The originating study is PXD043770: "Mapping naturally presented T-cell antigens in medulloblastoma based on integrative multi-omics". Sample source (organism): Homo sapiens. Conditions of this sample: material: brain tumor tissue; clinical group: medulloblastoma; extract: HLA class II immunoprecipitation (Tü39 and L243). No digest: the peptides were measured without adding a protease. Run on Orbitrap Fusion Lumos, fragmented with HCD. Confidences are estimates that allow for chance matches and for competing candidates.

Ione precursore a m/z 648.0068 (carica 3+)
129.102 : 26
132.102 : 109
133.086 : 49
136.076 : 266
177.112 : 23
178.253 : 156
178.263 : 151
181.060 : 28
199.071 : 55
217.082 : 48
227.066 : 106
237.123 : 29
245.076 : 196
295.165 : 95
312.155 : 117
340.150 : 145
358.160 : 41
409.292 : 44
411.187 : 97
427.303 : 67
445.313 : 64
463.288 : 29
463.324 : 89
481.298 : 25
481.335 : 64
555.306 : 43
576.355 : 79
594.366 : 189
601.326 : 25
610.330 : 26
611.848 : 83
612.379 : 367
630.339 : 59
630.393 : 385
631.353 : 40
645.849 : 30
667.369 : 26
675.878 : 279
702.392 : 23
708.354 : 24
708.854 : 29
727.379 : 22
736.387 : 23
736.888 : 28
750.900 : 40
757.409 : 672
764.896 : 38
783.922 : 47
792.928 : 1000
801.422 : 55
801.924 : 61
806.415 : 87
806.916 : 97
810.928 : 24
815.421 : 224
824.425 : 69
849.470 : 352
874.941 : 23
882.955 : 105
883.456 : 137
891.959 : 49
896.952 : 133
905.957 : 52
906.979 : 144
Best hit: EDIAYQLSRSRNITYL
Reliability: 0.99
Calculated monoisotopic mass: 1940.9956 Da; Matched intensity: 59%; Cleavages seen: 9 of 15; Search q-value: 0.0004; Precursor neutral mass: 1940.999 Da
Ions assigned: 132.102 y1; 295.165 y2; 555.306 y9++; 611.848 y10++; 675.878 y11++; 757.409 y12++; 792.928 y13++; 849.470 y14++; 906.979 y15++; 245.076 b2; 358.160 b3; 824.425 b14++; 905.957 b15++; 667.369 y11-NH3++; 783.922 y13-H2O++; 227.066 b2-H2O; 340.150 b3-H2O; 411.187 b4-H2O; 708.354 b12-H2O++; 764.896 b13-H2O++; 815.421 b14-H2O++; 896.952 b15-H2O++; 217.082 a2; 136.076 immonium Y; 708.854 b12-H2O++ isotope